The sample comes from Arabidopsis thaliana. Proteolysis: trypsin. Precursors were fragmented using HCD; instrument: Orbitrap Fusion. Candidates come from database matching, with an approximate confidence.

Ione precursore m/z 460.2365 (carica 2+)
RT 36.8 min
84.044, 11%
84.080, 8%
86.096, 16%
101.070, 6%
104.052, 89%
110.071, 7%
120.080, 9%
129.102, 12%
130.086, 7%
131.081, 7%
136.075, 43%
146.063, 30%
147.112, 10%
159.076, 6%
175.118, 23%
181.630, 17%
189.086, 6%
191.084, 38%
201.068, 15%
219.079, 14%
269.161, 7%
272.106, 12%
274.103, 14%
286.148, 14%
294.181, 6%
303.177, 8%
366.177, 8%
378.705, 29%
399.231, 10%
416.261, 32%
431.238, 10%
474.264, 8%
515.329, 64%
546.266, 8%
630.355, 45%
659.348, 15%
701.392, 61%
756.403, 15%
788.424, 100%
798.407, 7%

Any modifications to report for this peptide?
None to report.

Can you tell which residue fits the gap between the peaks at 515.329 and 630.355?
The gap equals 115.026 and corresponds to aspartate (D), which has a residue mass of 115.027.

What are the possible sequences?
MSADVLQR, 0.99

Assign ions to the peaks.
Q-NH3 immonium 84.044; L/I immonium 86.096; Q immonium 101.070; M immonium 104.052; int SA-CO 131.081; int SA 159.076; y1 175.118; a2 191.084; b2-H2O 201.068; b2 219.079; b3-H2O 272.106; int SAD 274.103; y2-NH3 286.148; y2 303.177; y3-NH3 399.231; y3 416.261; y4 515.329; y5 630.355; y6 701.392; y7 788.424

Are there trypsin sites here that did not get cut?
There are none.